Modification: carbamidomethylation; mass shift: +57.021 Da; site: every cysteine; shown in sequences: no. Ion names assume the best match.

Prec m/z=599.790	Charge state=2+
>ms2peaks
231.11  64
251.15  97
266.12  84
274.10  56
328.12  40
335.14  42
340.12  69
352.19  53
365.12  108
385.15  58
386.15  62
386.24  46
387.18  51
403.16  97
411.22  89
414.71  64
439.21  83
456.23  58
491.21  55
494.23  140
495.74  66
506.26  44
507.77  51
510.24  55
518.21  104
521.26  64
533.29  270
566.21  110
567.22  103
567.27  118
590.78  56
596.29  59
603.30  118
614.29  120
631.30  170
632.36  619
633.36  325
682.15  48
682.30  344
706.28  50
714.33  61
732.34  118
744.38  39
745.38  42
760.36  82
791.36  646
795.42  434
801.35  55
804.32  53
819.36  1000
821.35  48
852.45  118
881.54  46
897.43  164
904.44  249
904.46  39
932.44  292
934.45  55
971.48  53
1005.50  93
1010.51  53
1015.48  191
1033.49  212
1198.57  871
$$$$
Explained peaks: y6 at 760.36; y7 at 897.43; y8 at 1010.51; b4 at 439.21; b5 at 567.27; b6 at 682.30; b7 at 819.36; b8 at 932.44; b9 at 1033.49; y5-18 at 614.29; b7-18 at 801.35; b9-18 at 1015.48; a4 at 411.22; a7 at 791.36; a8 at 904.44; precursor-18^2+ at 590.78; precursor at 1198.57
Interpretation: GMLHQDHITF
Certainty: 0.99
Modified residues: none
Elemental formula: C53H79N15O15S
Share of listed intensity explained: 50%
Bonds covered: 8 of 9
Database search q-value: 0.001
Protein match: Cytoplasmic dynein 1 heavy chain 1 (DYNC1H1, Q14204)
Residues: 3874-3883
Observed mass: 1197.565 Da

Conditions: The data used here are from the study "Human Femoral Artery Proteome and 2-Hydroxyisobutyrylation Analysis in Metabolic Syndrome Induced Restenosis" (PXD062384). Material from Homo sapiens was analysed. The sample was digested using trypsin. Run on timsTOF Pro. The software merged each recognised isotope cluster into one peak at charge 1.